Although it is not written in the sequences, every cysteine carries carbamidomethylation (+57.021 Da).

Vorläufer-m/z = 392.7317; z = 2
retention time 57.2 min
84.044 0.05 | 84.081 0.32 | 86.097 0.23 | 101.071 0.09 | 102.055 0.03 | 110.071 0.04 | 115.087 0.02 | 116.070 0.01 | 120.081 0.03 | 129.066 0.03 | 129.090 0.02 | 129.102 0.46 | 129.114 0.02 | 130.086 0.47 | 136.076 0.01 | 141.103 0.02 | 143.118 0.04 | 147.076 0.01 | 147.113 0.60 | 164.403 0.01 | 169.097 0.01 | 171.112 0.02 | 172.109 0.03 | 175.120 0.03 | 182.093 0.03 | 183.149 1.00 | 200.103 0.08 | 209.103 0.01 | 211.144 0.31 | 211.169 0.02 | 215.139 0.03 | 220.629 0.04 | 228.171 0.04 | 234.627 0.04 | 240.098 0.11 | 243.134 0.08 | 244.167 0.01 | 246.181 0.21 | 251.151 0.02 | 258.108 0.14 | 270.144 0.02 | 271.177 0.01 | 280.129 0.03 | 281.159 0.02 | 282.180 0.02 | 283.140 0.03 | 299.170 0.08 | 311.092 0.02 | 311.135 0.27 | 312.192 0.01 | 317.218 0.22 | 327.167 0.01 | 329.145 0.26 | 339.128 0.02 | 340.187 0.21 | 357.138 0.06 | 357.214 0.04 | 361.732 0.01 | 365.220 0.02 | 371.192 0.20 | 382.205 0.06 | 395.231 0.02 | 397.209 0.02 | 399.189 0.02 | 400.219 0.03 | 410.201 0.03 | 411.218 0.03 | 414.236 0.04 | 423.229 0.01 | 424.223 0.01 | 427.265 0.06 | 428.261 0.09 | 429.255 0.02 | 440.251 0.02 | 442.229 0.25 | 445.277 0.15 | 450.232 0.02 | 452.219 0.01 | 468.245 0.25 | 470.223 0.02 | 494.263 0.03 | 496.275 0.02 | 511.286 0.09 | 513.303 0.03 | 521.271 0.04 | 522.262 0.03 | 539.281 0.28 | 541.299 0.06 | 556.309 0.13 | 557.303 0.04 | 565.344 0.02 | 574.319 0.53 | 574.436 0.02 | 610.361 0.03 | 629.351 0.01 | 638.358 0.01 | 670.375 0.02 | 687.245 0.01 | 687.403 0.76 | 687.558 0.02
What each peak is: 147.113 y1+ +K, 246.181 y2+ +V, 317.218 y3+ +A, 445.277 y5+ +AG, 243.134 b2+ +EL, 340.187 b3+ +P, 468.245 b5+ +AG, 539.281 b6+ +A, 129.102 y1-H2O+, 130.086 y1-NH3+, 228.171 y2-H2O+, 357.214 y4-NH3+, 450.232 b5-H2O+, 521.271 b6-H2O+, 102.055 a1+, 215.139 a2+, 312.192 a3+, 440.251 a5+, 511.286 a6+, 200.103 internal AGA, 282.180 internal LPA, 299.170 internal AGAV, 84.044 E-H2O immonium, 84.081 K-NH3 immonium, 86.097 L/I immonium
Assignment: ELPAGAVK
Reliability: 0.65
Lower-ranked matches: ELPAGVAK (confidence 0.10); another sequence or form (confidence 0.25)
Precursor neutral mass: 783.449 Da

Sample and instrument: The sample was prepared from Cupriavidus metallidurans CH34. Sample conditions: medium: Tris-buffered mineral salt medium with sodium gluconate. The proteins underwent trypsin digestion. Fragmentation by HCD; spectra measured on Orbitrap Exploris 480.